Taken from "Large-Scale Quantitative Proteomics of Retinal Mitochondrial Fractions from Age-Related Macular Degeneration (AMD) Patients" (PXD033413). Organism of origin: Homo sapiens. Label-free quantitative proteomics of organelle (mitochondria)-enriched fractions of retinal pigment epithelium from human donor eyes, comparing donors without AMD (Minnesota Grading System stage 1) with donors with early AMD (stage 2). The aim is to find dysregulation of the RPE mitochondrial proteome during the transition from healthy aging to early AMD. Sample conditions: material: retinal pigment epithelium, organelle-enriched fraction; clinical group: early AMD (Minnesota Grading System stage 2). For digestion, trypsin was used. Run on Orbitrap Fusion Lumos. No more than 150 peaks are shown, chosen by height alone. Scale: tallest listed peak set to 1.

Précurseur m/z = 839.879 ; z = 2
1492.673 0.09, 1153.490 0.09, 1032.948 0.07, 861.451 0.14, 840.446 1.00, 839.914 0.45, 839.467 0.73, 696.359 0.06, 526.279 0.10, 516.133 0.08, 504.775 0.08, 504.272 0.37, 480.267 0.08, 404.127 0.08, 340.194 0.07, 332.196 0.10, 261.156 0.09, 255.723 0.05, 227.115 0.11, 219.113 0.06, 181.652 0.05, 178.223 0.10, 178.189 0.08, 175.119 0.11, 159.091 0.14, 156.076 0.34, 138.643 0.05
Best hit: NC(+57.02)EEKDYTIWLAH
Conf.: high
Modifications: carbamidomethylation on C2
Elemental formula: C74H107N19O24S
Backbone bonds with an ion: 5 of 12
Protein's organism: Homo sapiens
Measured neutral mass: 1677.743 Da
Termini: one end was not made by the enzyme
Order not fixed by the main ion series: N1-E3, E4-I9
Annotated peaks:
y1 156.076
immonium W 159.091
y2 227.115
y3 340.194
b3 404.127
b4-NH3 516.133
y4 526.279
b9 1153.490